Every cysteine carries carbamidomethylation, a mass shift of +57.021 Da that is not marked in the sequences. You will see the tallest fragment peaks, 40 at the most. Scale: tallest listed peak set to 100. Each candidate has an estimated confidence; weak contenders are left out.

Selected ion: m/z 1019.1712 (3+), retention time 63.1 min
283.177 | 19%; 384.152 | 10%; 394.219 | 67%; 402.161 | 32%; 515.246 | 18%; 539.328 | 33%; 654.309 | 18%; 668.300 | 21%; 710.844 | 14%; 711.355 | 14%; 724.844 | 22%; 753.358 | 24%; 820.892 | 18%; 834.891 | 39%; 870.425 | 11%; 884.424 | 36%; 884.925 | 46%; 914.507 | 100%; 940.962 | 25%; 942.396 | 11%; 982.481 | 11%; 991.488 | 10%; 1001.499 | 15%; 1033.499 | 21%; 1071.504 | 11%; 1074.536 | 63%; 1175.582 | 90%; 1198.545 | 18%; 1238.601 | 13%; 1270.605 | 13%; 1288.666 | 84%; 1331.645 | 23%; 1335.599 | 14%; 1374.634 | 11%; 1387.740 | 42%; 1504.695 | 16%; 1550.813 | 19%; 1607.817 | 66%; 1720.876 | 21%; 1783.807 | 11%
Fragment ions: 914.507 [y(9)], 1175.582 [y(11)], 1288.666 [y(12)], 394.219 [b(4)], 1607.817 [y(15)], 1074.536 [y(10)], 884.925 [b(15)²⁺ iso1], 1387.740 [y(13)], 834.891 [b(14)²⁺], 884.424 [b(15)²⁺], 940.962 [b(16)²⁺], 753.358 [b(13)²⁺], 1331.645 [y(23)²⁺], 724.844 [b(12)²⁺], 668.300 [b(11)²⁺], 1550.813 [y(14)], 1198.545 [b(10)], 1335.599 [b(11)], 1071.504 [b(18)²⁺], 982.481 [b(17)-H2O²⁺], 991.488 [b(17)²⁺]
Candidates:
1. KAGHPFMWNEHLGYVLTCPSNLGTGLR (confidence 0.90)
Molecular formula: C137H207N39O37S2
Calculated mass: 3054.4957 Da
Precursor error: -1.3 ppm
Species: Mus musculus
Neutral mass: 3054.492 Da
Residues whose order the peaks leave open: K1-H4, P5-E10, P19-R27

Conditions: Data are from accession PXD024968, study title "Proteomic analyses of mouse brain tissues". The biological source of the sample is Mus musculus. The enzyme used for digestion was trypsin. The mass spectrometer used was Q Exactive HF, with HCD as the fragmentation method.